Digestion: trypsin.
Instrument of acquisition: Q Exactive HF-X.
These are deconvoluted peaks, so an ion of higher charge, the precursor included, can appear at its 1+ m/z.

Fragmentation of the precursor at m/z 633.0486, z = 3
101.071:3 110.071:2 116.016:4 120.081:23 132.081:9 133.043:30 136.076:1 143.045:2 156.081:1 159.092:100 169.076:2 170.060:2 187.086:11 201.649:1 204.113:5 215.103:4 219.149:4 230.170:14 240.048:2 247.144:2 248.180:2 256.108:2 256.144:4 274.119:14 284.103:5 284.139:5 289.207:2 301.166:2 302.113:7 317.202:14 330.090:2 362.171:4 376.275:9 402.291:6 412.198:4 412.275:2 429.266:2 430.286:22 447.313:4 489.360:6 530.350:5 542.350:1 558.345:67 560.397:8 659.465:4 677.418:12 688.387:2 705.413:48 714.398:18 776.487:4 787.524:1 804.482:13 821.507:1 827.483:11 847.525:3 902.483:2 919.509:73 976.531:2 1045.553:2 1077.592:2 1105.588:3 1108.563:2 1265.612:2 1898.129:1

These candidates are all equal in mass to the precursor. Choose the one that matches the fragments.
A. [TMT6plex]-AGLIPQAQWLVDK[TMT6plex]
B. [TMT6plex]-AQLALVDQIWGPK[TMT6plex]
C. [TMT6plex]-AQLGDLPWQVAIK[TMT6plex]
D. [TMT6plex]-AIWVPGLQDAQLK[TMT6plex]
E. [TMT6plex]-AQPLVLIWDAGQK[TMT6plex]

Option C. Per candidate, the matched b and y ions number 1 for A, 4 for B, 9 for C, 2 for D and 2 for E.

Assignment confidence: confident
Assigned peaks: 159.092 immonium W, 714.398 b5, 230.170 intact tag, 827.483 b6, 376.275 y1, 560.397 y3, 489.360 y2, 659.465 y4, 412.198 internal PWQ, 101.071 immonium Q, 429.266 b2, 542.350 b3, 787.524 y5